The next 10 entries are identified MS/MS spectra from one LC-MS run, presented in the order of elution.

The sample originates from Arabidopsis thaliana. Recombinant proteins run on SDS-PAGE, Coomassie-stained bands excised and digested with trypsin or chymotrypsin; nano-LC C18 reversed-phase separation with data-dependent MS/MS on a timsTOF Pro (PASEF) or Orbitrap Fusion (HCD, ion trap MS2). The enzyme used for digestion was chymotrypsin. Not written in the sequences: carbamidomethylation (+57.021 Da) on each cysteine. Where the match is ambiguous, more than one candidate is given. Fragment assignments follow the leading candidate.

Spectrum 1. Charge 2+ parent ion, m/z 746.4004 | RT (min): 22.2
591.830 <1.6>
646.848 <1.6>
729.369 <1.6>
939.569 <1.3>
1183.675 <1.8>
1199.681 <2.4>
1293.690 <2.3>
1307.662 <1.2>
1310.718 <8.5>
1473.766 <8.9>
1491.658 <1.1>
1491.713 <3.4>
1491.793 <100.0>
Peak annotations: b10^2 (591.830); b11-H2O^2 (646.848); b8 (939.569); b11-NH3 (1293.690); y10 (1307.662); b11 (1310.718); p (1491.793)
Hits:
1. IAKNRKDIENQY: 90%
Chemical formula: C64H106N20O21; Mass error: +1.4 ppm; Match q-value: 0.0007; Protein match: Keratin, type I cytoskeletal 9 (KRT9, P35527); Organism: Homo sapiens; Observed mass: 1490.786 Da

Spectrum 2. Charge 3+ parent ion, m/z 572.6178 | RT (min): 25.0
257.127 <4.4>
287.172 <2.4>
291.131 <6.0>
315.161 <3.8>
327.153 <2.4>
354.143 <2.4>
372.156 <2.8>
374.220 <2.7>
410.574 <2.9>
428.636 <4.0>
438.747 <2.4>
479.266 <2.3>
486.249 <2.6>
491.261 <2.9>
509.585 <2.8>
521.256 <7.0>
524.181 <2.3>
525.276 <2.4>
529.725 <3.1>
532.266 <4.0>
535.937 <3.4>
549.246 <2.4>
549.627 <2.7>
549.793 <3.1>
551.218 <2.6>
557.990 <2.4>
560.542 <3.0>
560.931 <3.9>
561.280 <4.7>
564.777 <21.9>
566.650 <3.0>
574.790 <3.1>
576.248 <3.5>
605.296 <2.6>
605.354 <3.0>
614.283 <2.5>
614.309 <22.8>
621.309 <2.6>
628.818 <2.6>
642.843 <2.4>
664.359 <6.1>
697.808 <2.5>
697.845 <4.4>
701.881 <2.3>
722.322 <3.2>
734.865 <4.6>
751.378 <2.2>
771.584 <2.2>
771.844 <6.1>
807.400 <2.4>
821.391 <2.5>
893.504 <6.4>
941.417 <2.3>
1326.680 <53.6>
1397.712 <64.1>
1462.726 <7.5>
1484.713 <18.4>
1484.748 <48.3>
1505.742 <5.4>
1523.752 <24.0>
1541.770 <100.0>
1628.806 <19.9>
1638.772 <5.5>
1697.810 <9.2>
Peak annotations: b5-H2O (372.156); y10^2 (521.256); y11^2 (564.777); y12^2 (614.309); y13 (1326.680); y14 (1397.712); y15 (1484.748); y16-H2O (1523.752); y16 (1541.770); y17 (1628.806)
Hits:
1. SSGSAVVSGGSRRSTSSF: 90%
Chemical formula: C68H114N24O28; Mass error: +4.7 ppm; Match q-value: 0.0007; Protein match: Keratin, type II cytoskeletal 2 epidermal (KRT2, P35908); Organism: Homo sapiens; Observed mass: 1714.832 Da

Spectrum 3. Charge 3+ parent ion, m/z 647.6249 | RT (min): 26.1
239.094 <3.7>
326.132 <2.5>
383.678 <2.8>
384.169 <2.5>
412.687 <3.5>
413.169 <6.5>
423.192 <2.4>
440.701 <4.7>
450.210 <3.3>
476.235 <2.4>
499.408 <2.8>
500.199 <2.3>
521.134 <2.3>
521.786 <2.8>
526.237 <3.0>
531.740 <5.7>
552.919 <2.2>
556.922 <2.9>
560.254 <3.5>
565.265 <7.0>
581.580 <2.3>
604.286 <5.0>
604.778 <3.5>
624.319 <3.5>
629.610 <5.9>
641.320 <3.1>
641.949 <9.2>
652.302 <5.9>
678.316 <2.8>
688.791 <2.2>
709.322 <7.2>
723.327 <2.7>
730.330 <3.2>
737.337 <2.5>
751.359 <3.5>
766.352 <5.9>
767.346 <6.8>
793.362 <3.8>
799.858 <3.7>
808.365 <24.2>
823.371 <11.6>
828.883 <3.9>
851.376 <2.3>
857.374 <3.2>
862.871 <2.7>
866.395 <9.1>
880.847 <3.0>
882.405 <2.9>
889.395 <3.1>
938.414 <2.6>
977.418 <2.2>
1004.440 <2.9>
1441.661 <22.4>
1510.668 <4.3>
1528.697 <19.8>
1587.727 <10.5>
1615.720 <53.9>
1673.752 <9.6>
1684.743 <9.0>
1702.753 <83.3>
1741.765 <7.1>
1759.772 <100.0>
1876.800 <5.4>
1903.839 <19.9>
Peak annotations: y3 (326.132); b8^2 (383.678); y4 (413.169); b10^2 (440.701); y5 (500.199); b13^2 (526.237); b5 (565.265); b14^2 (604.286); p-NH3^3 (641.949); b6 (652.302); y16^2 (688.791); b7 (709.322); b8 (766.352); b18-NH3^2 (799.858); b18^2 (808.365); b9 (823.371); b12-NH3 (977.418); y10 (1004.440); b16 (1441.661); b17-H2O (1510.668); b17 (1528.697); a18 (1587.727); b18 (1615.720); b19-H2O (1684.743); b19 (1702.753); b20-H2O (1741.765); b20 (1759.772)
Hits:
1. SRFSSSGGGGGGGRFSSSSGY: 99%
Chemical formula: C79H117N27O31; Mass error: +6.2 ppm; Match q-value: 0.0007; Protein match: Keratin, type I cytoskeletal 9 (KRT9, P35527); Organism: Homo sapiens; Observed mass: 1939.853 Da

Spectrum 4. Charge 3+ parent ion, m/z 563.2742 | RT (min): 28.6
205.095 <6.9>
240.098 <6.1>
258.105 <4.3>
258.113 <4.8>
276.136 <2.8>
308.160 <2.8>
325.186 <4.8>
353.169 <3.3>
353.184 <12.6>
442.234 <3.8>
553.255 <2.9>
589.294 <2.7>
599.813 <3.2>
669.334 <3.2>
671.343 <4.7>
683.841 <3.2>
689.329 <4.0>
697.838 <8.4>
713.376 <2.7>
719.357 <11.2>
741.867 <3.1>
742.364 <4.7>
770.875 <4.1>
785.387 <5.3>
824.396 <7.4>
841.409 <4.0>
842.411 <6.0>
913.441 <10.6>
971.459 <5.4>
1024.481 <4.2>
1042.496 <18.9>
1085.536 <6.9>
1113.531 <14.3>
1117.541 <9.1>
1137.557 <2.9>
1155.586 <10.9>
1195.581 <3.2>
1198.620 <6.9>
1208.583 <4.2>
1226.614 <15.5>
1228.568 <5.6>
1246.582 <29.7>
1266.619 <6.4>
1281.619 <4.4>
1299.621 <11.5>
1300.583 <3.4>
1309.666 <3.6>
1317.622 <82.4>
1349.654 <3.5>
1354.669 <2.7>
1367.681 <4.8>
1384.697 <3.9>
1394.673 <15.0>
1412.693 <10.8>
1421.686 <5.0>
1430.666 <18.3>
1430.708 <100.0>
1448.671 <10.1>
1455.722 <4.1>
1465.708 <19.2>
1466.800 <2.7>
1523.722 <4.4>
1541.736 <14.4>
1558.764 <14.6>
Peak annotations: y1 (205.095); b2-H2O (240.098); b2 (258.105); y2 (276.136); b3-H2O (353.184); b4 (442.234); b5-H2O (553.255); b12-H2O^2 (697.838); b13^2 (742.364); y13-H2O^2 (770.875); y8-H2O (971.459); y9 (1117.541); b10-NH3 (1195.581); y10-H2O (1228.568); y10 (1246.582); b11-NH3 (1266.619); y11-H2O (1299.621); y11-NH3 (1300.583); y11 (1317.622); b12-H2O (1394.673); b12 (1412.693); y12 (1430.708); b13-H2O (1465.708); y13-NH3 (1541.736); y13 (1558.764)
Hits:
1. EQLAEQNRKDAEAW: 99%
Chemical formula: C71H110N22O26; Mass error: +2.7 ppm; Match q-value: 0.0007; Protein match: Keratin, type I cytoskeletal 10 (KRT10, P13645); Organism: Homo sapiens; Observed mass: 1686.801 Da

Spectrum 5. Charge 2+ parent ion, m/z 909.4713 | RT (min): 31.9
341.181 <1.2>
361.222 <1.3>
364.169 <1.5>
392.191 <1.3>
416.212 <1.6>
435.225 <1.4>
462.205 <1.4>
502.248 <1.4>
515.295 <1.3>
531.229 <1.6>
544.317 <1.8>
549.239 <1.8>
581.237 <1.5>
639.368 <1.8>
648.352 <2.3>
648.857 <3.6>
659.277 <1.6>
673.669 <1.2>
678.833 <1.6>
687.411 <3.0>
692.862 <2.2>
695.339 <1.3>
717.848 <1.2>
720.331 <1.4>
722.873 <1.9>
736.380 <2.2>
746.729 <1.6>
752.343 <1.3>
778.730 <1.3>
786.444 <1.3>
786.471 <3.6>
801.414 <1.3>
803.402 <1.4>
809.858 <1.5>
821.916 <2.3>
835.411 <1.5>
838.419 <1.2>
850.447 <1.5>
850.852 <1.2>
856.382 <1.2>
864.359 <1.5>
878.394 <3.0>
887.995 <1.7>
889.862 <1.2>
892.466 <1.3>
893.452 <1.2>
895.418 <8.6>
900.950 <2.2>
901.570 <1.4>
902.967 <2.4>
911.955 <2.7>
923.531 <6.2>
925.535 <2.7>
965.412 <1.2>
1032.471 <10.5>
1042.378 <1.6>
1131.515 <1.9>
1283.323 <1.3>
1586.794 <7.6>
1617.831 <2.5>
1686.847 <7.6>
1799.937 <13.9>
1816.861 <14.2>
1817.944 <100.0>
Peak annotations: b4-H2O (341.181); y4-H2O (416.212); b7 (687.411); b13^2 (692.862); b14^2 (736.380); b8 (786.471); b16-NH3^2 (835.411); y8-NH3 (878.394); y8 (895.418); p-NH3^2 (900.950); b9 (923.531); y9 (1032.471); y15 (1617.831); b16 (1686.847); p (1817.944)
Hits:
1. ISASKSIVHPSYNSNTL: 90%
Chemical formula: C79H128N22O27; Mass error: -2.1 ppm; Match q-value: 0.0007; Protein match: Serine protease 1 (PRSS1, P00760); Organism: Bos taurus; Observed mass: 1816.928 Da

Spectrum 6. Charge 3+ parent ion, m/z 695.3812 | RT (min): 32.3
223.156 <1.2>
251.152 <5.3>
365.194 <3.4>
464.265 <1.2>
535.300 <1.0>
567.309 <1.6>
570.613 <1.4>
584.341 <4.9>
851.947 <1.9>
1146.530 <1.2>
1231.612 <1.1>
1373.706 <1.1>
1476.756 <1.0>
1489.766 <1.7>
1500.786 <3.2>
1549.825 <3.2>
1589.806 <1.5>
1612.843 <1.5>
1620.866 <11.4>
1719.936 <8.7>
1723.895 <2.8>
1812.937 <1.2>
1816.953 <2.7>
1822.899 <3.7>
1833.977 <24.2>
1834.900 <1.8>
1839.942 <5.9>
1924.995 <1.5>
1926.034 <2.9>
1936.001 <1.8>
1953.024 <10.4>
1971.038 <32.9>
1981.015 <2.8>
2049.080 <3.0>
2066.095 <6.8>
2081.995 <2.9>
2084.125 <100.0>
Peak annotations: a2 (223.156); b2 (251.152); b3 (365.194); b4 (464.265); b5 (535.300); y5-NH3 (567.309); y5 (584.341); b13 (1500.786); y13 (1549.825); y14 (1620.866); y15 (1719.936); y16-NH3 (1816.953); y16 (1833.977); b16 (1839.942); b17-NH3 (1936.001); b17 (1953.024); y17 (1971.038); p (2084.125)
Hits:
1. IHNVAGVCHRDLKPQNLL: 90%
Chemical formula: C90H150N30O25S; Mass error: +5.2 ppm; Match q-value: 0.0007; Observed mass: 2083.122 Da

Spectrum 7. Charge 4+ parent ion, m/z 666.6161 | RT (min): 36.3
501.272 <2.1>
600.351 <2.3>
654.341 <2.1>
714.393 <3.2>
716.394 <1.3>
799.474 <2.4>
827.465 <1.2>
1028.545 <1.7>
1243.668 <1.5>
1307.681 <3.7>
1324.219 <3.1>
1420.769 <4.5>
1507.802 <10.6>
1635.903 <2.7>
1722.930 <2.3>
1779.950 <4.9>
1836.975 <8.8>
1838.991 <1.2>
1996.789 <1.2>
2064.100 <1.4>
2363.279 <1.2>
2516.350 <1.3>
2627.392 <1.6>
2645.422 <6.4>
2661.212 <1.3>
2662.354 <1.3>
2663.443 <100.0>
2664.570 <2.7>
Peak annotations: b5 (501.272); b6 (600.351); y14^2 (654.341); b7 (714.393); b8 (827.465); b11 (1028.545); b13 (1243.668); y14 (1307.681); y15 (1420.769); y16 (1507.802); y17 (1635.903); y18 (1722.930); y19 (1779.950); y20 (1836.975); y22 (2064.100); y25 (2363.279); p (2663.443)
Hits:
1. GSRSLVNLGGSKSISISVARGGGRGSGF: 90%
Chemical formula: C111H191N39O37; Mass error: +3.4 ppm; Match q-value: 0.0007; Protein match: Keratin, type II cytoskeletal 1 (KRT1, P04264); Organism: Homo sapiens; Observed mass: 2662.435 Da

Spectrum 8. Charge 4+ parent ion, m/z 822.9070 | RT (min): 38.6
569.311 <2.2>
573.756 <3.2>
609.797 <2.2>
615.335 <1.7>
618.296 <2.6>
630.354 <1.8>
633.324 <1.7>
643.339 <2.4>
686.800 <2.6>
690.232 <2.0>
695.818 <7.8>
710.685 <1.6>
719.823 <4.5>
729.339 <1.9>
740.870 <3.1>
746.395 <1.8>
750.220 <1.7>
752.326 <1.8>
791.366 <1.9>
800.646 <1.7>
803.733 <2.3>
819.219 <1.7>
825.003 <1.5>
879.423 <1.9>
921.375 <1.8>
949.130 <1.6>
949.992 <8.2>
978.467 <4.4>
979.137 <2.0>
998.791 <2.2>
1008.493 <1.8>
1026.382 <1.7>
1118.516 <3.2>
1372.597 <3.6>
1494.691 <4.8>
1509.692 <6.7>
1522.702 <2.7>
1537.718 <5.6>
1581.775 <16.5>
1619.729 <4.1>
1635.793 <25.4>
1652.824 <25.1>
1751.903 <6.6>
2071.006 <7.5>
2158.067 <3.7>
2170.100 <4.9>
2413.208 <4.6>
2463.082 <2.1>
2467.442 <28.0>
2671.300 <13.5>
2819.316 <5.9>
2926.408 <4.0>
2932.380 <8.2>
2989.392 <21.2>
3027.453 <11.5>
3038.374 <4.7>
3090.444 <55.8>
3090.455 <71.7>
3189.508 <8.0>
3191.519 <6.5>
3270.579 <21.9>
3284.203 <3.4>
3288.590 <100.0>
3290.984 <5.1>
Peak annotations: y10^2 (569.311); b12^2 (609.797); b6 (618.296); b14-H2O^2 (686.800); b14^2 (695.818); y13^2 (740.870); y17^2 (949.992); b22-NH3^2 (1118.516); b14-H2O (1372.597); b15 (1537.718); y14 (1581.775); b16-NH3 (1619.729); y15-NH3 (1635.793); y15 (1652.824); y16 (1751.903); y19 (2071.006); y20 (2170.100); y22 (2413.208); y25 (2671.300); y27 (2932.380); y28 (2989.392); y29 (3090.444); b30-NH3 (3090.455); y30 (3189.508); p (3288.590)
Hits:
1. VVTGNM(ox)GSNDKVGDFVATDLDTGRPSTTVRY: 90%
Chemical formula: C138H222N40O51S; Mass error: +7.9 ppm; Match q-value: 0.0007; Protein match: Desmoglein-1 (DSG1, Q02413); Organism: Homo sapiens; Observed mass: 3287.599 Da

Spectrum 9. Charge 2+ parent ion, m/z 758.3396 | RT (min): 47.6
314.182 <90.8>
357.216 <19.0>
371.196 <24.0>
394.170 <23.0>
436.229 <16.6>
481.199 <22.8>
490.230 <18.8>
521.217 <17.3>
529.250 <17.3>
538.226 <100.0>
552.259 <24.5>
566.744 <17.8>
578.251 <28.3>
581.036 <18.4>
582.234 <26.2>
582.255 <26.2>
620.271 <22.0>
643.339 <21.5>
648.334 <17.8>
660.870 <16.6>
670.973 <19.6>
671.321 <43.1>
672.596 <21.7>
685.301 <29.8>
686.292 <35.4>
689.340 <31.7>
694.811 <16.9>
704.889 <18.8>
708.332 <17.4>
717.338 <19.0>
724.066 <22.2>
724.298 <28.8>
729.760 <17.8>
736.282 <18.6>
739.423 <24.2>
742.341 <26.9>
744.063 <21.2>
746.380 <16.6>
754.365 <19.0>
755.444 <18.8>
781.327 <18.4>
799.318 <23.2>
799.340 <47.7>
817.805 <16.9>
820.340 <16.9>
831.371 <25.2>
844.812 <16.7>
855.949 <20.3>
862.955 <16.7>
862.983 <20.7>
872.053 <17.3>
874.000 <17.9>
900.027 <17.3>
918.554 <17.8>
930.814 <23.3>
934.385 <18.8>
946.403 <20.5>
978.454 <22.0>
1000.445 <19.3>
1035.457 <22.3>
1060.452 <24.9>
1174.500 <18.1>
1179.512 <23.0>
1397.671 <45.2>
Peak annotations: y5 (394.170); y6 (481.199); y7 (538.226); b9-H2O (552.259); y8 (685.301); a10 (689.340); b10 (717.338); y9-H2O (724.298); y10-H2O (781.327); y10 (799.340); b12 (831.371); y11 (946.403); b13 (978.454); b14 (1035.457); y13 (1060.452); y15 (1174.500); b16 (1179.512)
Hits:
1. GGGGIGGGGFGGFGSGGGGF: 90%
Chemical formula: C66H90N20O22; Mass error: +7.1 ppm; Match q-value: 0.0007; Protein match: Keratin, type II cytoskeletal 1 (KRT1, P04264); Organism: Homo sapiens; Observed mass: 1514.665 Da

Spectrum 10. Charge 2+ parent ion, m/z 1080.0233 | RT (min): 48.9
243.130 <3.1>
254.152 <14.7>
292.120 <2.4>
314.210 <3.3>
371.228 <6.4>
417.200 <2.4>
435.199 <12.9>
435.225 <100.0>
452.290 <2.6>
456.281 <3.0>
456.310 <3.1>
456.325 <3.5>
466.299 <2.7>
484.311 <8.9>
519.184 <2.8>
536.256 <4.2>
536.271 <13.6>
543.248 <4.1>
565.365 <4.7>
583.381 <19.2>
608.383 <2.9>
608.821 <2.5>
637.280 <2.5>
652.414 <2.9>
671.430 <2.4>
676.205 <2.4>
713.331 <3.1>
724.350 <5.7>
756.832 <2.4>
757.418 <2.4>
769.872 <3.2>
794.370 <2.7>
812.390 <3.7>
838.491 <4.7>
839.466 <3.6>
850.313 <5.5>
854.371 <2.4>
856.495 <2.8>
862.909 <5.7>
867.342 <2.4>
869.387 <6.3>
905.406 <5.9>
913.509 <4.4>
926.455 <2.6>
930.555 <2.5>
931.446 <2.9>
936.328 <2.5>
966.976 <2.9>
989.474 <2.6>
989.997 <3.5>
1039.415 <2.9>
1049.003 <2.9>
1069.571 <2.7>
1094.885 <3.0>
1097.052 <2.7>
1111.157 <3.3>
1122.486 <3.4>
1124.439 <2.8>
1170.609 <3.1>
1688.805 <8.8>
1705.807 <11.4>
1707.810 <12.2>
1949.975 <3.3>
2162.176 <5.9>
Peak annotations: b3 (314.210); b4 (371.228); y4 (435.225); b5-H2O (466.299); b5 (484.311); y5 (536.271); b6-H2O (565.365); b6 (583.381); b7-H2O (652.414); y7 (724.350); b8-H2O (838.491); b8 (856.495); b9 (913.509); b11-H2O (1069.571); b12-H2O (1170.609)
Hits:
1. TLVGIVSWGSSTCSTSTPGVY: 90%
Chemical formula: C94H147N23O33S; Mass error: +3.2 ppm; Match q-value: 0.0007; Protein match: Chymotrypsinogen A (P00766); Organism: Bos taurus; Observed mass: 2158.032 Da